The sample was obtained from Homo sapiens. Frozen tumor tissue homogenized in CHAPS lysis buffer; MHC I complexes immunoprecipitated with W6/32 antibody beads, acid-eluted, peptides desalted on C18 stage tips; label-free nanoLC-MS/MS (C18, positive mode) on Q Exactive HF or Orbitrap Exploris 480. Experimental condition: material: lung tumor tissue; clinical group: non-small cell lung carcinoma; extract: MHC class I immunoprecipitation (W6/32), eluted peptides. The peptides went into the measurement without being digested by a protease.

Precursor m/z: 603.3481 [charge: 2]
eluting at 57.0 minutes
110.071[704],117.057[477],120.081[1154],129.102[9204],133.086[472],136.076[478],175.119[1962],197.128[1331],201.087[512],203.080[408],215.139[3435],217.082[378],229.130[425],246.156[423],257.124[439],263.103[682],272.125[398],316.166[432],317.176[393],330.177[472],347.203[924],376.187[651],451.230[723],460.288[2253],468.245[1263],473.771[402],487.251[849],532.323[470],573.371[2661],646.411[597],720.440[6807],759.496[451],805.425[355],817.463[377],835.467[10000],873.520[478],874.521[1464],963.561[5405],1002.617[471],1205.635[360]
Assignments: 175.119 y1, 246.156 y2, 347.203 y3, 460.288 y4, 573.371 y5, 720.440 y6, 835.467 y7, 963.561 y8, 229.130 y2-NH3, 330.177 y3-NH3, 817.463 y7-H2O, 473.771 y8-NH3++, 468.245 b4-H2O, 215.139 a2, 263.103 int DF, 376.187 int DFL, 120.081 F immonium
Candidate: EIKDFLLTAR
Est. probability: 99%
Precursor mass error: +0.1 ppm
Share of listed intensity explained: 64%
Backbone bonds with an ion: 8 of 9
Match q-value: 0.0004
Protein match: Large ribosomal subunit protein eL38 (RPL38, P63173)
Residues: 7-16
Protein's organism: Homo sapiens
Order taken from the database: E1-I2